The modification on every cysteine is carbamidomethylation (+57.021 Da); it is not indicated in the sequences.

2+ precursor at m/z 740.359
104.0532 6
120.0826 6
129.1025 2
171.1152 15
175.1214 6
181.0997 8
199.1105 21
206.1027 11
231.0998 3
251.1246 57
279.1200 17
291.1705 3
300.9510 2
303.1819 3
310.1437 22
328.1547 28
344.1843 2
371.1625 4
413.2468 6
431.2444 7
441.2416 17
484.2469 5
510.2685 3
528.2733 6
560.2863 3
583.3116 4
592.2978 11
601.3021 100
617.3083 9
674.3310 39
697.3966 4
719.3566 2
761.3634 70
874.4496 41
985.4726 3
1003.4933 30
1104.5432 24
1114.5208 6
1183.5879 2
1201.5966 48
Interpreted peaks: 104.05 is immonium M, 120.08 is immonium F, 171.12 is internal PT-CO, 175.12 is y1, 181.10 is internal PT-H2O, 199.11 is internal PT, 231.10 is internal TE, 251.12 is a2, 279.12 is b2, 303.18 is y2, 310.14 is internal PTE-H2O, 328.15 is internal PTE, 344.18 is internal TEL, 431.24 is y3, 441.24 is internal PTEL, 528.27 is internal PTELS, 560.29 is y4, 592.30 is y11-H2O++, 601.30 is y11++, 617.31 is y5, 674.33 is y6, 719.36 is b6, 761.36 is y7, 874.45 is y8, 1003.49 is y9, 1104.54 is y10, 1183.59 is y11-H2O, 1201.60 is y11
Proposed sequence: MFPTELSGGEQQR
Estimated confidence: 0.99
Also possible: none found
Mods: none
Molecular formula: C62H98N18O22S
Calculated monoisotopic mass: 1478.6824 Da
Explained intensity: 92%
Cleavages seen: 11 of 12
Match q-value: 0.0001
Taxon: Carnobacterium divergens
Stretches of unproven order: M1-F2

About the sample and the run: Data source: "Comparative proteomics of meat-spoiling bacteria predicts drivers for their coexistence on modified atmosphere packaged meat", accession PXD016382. Experimental condition: material: bacterial cells; medium: meat simulation medium; time: exponential growth phase. Enzymatic digestion was performed using trypsin. Fragmentation was carried out by HCD, with Q Exactive HF-X as the instrument.